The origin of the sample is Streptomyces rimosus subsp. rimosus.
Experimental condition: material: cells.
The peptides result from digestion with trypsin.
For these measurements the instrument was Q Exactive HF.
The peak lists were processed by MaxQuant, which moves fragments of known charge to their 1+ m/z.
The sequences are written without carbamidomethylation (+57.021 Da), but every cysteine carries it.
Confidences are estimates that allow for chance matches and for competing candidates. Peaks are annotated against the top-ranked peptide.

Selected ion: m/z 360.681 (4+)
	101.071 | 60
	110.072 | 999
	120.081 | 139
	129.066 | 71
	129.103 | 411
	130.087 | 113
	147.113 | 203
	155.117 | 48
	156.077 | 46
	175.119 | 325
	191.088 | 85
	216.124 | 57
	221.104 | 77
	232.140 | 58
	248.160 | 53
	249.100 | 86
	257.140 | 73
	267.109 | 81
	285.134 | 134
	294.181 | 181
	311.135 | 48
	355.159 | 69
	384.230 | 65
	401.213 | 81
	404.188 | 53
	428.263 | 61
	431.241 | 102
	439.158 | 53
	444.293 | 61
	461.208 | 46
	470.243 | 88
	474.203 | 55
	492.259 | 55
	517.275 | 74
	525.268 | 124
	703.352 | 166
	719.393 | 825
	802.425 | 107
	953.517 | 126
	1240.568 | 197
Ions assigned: 147.11 [y1], 294.18 [y2], 431.24 [y3], 216.12 [y3 2+], 703.35 [y6], 802.43 [y7], 470.24 [y8 2+], 1240.57 [y11], 129.10 [y1-H2O], 130.09 [y1-NH3], 120.08 [b3-H2O 2+], 355.16 [b4-NH3], 311.14 [b6-NH3 2+], 461.21 [b9-NH3 2+], 101.07 [int. AG-CO], 129.07 [int. AG], 249.10 [int. EH-H2O], 257.14 [int. HF-CO], 267.11 [int. EH], 285.13 [int. HF], 439.16 [int. GDEH], 110.07 [Imm-H]
Ranking: {"KAGDEHVNSAHFK": "99%"}
Modified residues: none
Monoisotopic mass: 1438.6953 Da
Intensity explained: 61%
Bond coverage: 7 of 12
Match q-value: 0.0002
From protein: Antibiotic biosynthesis monooxygenase (SRIMR7_09390, A0ABY3YWC6)
Position in protein: 60-72
Stretches of unproven order: K1-A2, G3-E5, N8-A10